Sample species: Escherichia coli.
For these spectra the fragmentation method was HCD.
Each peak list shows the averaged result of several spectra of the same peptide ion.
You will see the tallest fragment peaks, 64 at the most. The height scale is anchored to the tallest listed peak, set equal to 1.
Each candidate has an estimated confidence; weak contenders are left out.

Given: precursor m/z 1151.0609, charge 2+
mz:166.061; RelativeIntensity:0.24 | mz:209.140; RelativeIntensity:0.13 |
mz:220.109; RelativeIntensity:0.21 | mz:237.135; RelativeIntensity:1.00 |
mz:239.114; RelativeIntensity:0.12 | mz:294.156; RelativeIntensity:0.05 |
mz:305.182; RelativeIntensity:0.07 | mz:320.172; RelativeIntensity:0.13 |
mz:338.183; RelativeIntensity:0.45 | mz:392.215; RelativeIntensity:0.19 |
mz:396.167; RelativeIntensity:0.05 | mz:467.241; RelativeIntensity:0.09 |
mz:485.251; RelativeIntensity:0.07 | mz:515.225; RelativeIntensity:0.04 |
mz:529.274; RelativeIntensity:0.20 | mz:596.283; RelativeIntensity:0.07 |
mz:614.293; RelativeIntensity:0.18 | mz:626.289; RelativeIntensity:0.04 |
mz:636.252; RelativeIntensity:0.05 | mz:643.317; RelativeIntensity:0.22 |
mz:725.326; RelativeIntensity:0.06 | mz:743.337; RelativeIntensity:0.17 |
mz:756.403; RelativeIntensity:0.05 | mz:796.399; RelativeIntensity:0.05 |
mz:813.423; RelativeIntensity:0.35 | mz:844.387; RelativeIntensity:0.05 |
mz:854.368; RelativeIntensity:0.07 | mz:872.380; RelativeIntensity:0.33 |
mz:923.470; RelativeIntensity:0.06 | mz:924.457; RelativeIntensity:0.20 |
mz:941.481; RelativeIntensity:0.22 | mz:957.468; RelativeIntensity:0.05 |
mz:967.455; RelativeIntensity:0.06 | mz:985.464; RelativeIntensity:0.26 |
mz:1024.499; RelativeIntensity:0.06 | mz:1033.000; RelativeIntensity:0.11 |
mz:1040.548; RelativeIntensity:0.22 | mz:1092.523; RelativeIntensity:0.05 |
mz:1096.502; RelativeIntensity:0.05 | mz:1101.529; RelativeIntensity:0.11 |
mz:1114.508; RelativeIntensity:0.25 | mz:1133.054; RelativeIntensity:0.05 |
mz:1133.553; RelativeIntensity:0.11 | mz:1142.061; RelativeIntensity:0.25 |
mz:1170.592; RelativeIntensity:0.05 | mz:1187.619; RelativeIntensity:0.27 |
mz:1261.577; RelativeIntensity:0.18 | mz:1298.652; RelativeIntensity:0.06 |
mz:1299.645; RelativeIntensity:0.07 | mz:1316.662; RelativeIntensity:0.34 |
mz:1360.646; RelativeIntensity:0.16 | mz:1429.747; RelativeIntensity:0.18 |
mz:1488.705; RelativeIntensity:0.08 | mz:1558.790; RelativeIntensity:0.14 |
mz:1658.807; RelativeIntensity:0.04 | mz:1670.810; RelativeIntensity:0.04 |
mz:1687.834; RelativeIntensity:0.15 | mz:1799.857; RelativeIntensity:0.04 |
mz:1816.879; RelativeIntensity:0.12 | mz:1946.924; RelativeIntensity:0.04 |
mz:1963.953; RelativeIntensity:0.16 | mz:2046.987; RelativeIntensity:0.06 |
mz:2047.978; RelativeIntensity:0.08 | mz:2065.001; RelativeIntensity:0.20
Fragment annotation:
305.182 → y(3) +TGK
392.215 → y(4) +S
529.274 → y(5) +H
643.317 → y(6) +N
756.403 → y(7) +L
813.423 → y(8) +G
941.481 → y(9) +Q
1040.548 → y(10) +V
1187.619 → y(11) +F
1316.662 → y(12) +E
1429.747 → y(13) +I
1558.790 → y(14) +E
1687.834 → y(15) +E
1816.879 → y(16) +E
1963.953 → y(17) +F
2065.001 → y(18) +T
1033.000 → y(18)(2+)
1101.529 → y(19)(2+) +H
237.135 → b(2) +VH
338.183 → b(3) +T
485.251 → b(4) +F
614.293 → b(5) +E
743.337 → b(6) +E
872.380 → b(7) +E
985.464 → b(8) +I
1114.508 → b(9) +E
1261.577 → b(10) +F
1360.646 → b(11) +V
1488.705 → b(12) +Q
1658.807 → b(14) +GL
626.289 → y(6)-17
796.399 → y(8)-17
923.470 → y(9)-18
924.457 → y(9)-17
1170.592 → y(11)-17
1298.652 → y(12)-18
1299.645 → y(12)-17
1670.810 → y(15)-17
1799.857 → y(16)-17
1946.924 → y(17)-17
2046.987 → y(18)-18
2047.978 → y(18)-17
1092.523 → y(19)-18(2+)
320.172 → b(3)-18
467.241 → b(4)-18
596.283 → b(5)-18
725.326 → b(6)-18
854.368 → b(7)-18
967.455 → b(8)-18
1096.502 → b(9)-18
209.140 → a(2)
844.387 → a(7)
957.468 → a(8)
1142.061 → precursor-18(2+)
239.114 → int HT
515.225 → int HTFE
Possible sequences:
1. VHTFEEEIEFVQGLNHSTGK (0.99)
Molecular formula: C102H153N27O34
Monoisotopic mass: 2300.1073 Da
Explained intensity: 91%
Protein match: Glycerophosphodiester phosphodiesterase, periplasmic (glpQ, P09394)
Species: Escherichia coli
Order not shown by the fragments: T18-K20